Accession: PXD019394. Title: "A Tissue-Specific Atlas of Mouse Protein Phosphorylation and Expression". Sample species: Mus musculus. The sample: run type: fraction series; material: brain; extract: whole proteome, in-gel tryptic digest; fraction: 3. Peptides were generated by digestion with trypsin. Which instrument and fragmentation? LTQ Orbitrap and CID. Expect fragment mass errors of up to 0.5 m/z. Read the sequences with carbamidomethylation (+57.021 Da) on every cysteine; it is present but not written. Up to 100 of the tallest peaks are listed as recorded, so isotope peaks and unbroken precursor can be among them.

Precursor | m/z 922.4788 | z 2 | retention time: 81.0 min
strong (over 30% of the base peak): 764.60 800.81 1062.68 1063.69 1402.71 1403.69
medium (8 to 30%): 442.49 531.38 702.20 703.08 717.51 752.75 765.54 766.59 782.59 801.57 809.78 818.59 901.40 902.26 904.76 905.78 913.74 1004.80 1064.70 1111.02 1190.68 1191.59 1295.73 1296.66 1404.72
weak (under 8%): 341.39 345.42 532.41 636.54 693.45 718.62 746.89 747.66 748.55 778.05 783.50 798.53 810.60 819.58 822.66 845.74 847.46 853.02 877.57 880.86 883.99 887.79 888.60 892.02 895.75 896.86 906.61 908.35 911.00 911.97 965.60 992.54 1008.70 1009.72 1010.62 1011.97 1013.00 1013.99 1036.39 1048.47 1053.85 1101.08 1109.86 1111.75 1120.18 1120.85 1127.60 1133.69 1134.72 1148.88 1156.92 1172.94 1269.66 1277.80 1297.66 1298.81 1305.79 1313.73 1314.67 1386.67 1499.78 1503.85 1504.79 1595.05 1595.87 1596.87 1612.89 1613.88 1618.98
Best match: LLNTPDGAPFTWWIGR
P(correct): 99%
Molecular formula: C88H126N22O22; Calculated mass: 1842.9417 Da; Bond coverage: 13 of 15; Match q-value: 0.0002; Protein match: Contactin-associated protein like 5-1 (Cntnap5a, Q0V8T9); Position in protein: 687-702; Taxon: Mus musculus; Order not fixed by the main ion series: G15-R16
Annotation: b(3) at 341.39, y(3) at 345.42, b(4) at 442.49, y(4) at 531.38, y(4) isotope at 532.41, b(6)-H2O at 636.54, b(7)-H2O at 693.45, y(12)++ at 702.20, y(5) at 717.51, y(5) isotope at 718.62, y(13)++ at 752.75, b(8)-H2O at 764.60, b(8) at 782.59, b(8) isotope at 783.50, y(14)++ at 809.78, y(6) at 818.59, parent-H2O++ at 913.74, y(7) at 965.60, b(10)-H2O at 1008.70, y(8) at 1062.68, y(8) isotope at 1063.69, b(11) at 1127.60, y(9) at 1133.69, y(10) at 1190.68, y(10) isotope at 1191.59, b(12)-H2O at 1295.73, b(12)-H2O isotope at 1296.66, y(11) at 1305.79, b(12) at 1313.73, b(12) isotope at 1314.67, y(12) at 1402.71, y(12) isotope at 1403.69, b(13) at 1499.78, y(13) at 1503.85, b(14)-NH3 at 1595.87, b(14)-NH3 isotope at 1596.87, b(14) at 1612.89, b(14) isotope at 1613.88